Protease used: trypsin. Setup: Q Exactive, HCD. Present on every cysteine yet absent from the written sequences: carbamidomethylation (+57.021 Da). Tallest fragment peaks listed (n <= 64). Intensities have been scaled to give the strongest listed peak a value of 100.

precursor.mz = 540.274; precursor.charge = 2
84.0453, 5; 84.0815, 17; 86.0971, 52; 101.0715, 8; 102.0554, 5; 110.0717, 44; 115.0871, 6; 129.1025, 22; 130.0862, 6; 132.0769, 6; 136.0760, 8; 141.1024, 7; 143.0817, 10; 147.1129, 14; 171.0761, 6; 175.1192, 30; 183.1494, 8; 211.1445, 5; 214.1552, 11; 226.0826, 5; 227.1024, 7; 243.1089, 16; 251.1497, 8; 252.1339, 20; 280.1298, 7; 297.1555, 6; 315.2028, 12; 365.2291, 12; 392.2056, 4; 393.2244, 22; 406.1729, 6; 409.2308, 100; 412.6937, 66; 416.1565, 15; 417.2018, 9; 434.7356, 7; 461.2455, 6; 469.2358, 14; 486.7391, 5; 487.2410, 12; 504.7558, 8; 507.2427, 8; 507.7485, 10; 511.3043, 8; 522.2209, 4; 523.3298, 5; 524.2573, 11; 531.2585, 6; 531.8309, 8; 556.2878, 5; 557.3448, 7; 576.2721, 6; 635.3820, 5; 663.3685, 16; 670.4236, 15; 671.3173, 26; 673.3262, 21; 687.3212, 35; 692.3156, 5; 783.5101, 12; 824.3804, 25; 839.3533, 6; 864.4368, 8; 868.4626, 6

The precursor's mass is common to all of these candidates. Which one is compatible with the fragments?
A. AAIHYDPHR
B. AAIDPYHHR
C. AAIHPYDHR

Option A, AAIHYDPHR. For the b and y ions, the match counts are 12 for A, 6 for B and 8 for C.

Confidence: 0.99
Marked peaks: 86.0971 immonium L/I, 110.0717 immonium H, 115.0871 a2, 136.0760 immonium Y, 143.0817 b2, 175.1192 y1, 251.1497 internal IH, 365.2291 a4, 392.2056 y3-NH3, 393.2244 b4, 409.2308 y3, 412.6937 y6 2+, 416.1565 internal HYD, 469.2358 y7 2+, 504.7558 y8 2+, 524.2573 y4, 556.2878 b5, 671.3173 b6, 687.3212 y5, 824.3804 y6